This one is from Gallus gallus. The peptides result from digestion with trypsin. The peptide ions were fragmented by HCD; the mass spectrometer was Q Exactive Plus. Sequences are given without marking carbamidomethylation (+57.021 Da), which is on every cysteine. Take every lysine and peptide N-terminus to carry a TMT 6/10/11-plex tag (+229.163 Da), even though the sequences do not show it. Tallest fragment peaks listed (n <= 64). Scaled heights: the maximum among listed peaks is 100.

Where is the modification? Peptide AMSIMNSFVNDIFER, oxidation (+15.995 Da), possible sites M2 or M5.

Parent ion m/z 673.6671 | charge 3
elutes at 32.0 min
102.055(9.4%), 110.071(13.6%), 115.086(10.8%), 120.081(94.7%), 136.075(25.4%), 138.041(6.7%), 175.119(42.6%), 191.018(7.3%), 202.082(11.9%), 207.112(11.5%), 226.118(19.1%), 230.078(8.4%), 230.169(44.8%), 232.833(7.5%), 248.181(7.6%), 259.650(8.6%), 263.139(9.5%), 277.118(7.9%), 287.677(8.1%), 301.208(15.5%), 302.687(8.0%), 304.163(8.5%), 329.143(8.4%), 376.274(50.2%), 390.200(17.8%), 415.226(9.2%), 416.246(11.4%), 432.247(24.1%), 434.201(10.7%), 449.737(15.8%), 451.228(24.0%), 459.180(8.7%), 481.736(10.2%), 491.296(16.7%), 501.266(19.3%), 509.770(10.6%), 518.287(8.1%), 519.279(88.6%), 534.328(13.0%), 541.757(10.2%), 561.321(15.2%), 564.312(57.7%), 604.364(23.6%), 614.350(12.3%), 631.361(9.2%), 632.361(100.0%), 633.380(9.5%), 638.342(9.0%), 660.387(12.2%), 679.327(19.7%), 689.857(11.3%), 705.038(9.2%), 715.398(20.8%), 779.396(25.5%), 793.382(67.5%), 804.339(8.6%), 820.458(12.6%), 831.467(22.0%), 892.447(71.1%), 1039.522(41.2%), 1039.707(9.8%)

The modification is placed on M5, which gives AMSIM(+15.99)NSFVNDIFER. On the basis of b2 at 432.247, b3 at 519.279 and b4 at 632.361, the site that fits is M5, not M2.

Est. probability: 0.99
Assignments: b4 632.361 | Imm-F 120.081 | b3 519.279 | y7 892.447 | y6 793.382 | y4 564.312 | tag ion 230.169 | y1 175.119 | y8 1039.522 | b5 779.396 | b2 432.247 | y3 451.228 | a4 604.364 | b5-CH4SO 715.398 | b3-H2O 501.266 | y3(2+) 226.118 | int(IFE) 390.200 | b1 301.208 | b4-H2O 614.350 | int(NS) 202.082 | y3-NH3 434.201 | Imm-E 102.055 | y2 304.163 | int(ND) 230.078 | int(VND) 329.143 | int(FE) 277.118